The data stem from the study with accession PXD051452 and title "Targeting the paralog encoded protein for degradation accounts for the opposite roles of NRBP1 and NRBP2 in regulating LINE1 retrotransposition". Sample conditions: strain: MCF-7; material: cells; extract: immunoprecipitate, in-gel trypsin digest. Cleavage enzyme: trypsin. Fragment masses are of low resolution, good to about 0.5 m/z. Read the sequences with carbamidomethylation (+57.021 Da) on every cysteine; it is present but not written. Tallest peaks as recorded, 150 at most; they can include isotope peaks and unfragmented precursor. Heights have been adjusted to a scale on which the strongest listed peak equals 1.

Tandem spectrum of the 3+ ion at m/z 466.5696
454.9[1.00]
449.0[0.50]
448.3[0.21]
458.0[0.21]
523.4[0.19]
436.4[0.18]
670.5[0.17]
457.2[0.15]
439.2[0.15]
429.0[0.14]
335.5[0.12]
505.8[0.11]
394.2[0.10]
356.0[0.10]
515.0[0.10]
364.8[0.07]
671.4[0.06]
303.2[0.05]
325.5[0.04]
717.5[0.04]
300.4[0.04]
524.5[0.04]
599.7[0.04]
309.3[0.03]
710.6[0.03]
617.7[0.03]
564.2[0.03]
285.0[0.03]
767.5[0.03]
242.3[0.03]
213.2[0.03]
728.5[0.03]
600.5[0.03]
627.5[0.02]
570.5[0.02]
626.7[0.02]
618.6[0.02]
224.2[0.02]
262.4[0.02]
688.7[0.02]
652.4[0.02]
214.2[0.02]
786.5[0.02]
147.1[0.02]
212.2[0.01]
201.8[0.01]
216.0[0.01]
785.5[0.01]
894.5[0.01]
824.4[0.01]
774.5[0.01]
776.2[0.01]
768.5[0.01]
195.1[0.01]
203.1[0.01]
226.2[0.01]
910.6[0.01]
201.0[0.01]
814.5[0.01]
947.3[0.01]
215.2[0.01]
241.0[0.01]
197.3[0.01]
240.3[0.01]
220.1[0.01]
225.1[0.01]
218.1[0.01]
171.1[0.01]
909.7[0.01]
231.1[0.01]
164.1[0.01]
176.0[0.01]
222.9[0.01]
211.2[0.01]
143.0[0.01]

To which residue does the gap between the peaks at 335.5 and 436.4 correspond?
Subtraction gives 100.9, which matches the residue mass of threonine (T) (101.0).

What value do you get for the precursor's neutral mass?
1396.687 Da, found by subtracting 1.00728 from the m/z and multiplying the difference by 3.

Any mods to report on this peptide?
Yes (oxidation on M7).

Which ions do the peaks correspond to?
242.3 (b2), 262.4 (y5²⁺), 335.5 (y3), 356.0 (b6-H2O²⁺), 364.8 (b6²⁺), 436.4 (y4), 505.8 (y9-H2O²⁺), 515.0 (y9²⁺), 523.4 (y5), 524.5 (y5+i), 670.5 (y6), 671.4 (y6+i), 710.6 (b6-H2O), 728.5 (b6)

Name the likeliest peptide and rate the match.
KLQETQM[+15.9949]STTSK
Conf.: 99%

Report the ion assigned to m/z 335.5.
You are looking at y3 at m/z 335.5, which corresponds to the last 3 residues (TSK), charge 1+.